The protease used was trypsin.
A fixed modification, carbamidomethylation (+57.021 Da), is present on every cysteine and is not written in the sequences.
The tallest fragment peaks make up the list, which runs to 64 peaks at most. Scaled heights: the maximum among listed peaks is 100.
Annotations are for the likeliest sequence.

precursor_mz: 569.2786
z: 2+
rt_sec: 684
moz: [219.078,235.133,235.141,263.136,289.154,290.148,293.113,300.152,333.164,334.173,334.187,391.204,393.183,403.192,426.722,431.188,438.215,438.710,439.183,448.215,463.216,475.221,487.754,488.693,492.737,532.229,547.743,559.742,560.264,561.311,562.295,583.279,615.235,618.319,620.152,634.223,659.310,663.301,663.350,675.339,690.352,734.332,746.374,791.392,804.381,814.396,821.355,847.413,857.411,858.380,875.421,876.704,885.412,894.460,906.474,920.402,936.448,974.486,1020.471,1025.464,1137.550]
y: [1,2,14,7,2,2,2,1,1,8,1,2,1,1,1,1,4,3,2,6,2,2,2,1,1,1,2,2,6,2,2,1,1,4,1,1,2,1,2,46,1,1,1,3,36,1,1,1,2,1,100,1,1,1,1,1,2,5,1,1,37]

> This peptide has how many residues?
It has 11 residues.

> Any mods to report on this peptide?
No, nothing to report.

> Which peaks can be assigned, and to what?
290.148: y2 +DR
448.215: y4 +TG
618.319: y6 +GL
675.339: y7 +G
804.381: y8 +E
875.421: y9 +A
438.215: y9^2
974.486: y10 +V
487.754: y10^2
263.136: b2 +YV
334.173: b3 +A
463.216: b4 +E
690.352: b7 +GGL
791.392: b8 +T
431.188: y4-NH3
857.411: y9-H2O
858.380: y9-NH3
235.141: a2
560.264: p-H2O^2
1137.550: p
300.152: internal VAE

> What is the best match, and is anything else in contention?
{"YVAEGGLTGDR": "99%"}

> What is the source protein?
Uncharacterized protein LOC104241114 (LOC104241114, A0A1U7XXK5, Nicotiana sylvestris), residues 67 to 77 (not unique: other genes encoding it, 4).

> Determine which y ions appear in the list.
y2, y4, y6, y7, y8, y9 and y10.